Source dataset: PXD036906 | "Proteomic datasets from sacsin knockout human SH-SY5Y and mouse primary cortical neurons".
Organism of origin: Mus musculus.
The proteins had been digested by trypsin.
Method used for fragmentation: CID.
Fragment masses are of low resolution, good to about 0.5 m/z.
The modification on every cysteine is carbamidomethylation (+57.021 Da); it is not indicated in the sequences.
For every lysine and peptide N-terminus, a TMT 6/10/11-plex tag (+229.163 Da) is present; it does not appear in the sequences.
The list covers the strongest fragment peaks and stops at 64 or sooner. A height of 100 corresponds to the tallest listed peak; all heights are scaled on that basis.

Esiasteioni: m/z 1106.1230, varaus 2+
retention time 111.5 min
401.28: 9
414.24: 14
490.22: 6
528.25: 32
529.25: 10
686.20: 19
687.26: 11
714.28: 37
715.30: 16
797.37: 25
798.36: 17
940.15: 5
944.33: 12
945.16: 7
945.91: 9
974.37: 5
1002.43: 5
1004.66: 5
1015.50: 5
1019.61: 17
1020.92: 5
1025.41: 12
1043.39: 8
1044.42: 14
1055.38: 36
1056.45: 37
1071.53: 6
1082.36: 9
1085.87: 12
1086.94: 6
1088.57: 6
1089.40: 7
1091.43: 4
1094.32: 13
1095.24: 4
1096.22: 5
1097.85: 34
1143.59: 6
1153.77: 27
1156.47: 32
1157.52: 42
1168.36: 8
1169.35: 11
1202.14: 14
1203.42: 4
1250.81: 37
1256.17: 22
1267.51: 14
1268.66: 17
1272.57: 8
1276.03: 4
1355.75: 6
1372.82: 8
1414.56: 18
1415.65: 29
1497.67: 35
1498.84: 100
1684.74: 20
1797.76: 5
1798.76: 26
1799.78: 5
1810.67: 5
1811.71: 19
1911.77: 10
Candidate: AINWPEDIVFPALDILR
Assignment confidence: 0.99
Modified residues: only the fixed ones | Monoisotopic mass: 2210.2302 Da | Mass error: +0.6 ppm | Matched intensity: 38% | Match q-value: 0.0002 | Measured neutral mass: 2210.231 Da | Order not shown by the fragments: A1-I2, P5-D7, P11-D14, I15-R17
Annotated peaks:
401.28 y3
414.24 b2
528.25 b3
529.25 b3 iso1
686.20 a4
714.28 b4
715.30 b4 iso1
797.37 y7
944.33 y8
945.16 y8 iso1
1025.41 y9-H2O
1043.39 y9
1055.38 b7
1097.85 p-NH3 2+
1156.47 y10
1168.36 b8
1267.51 b9
1414.56 b10
1497.67 y13
1797.76 y15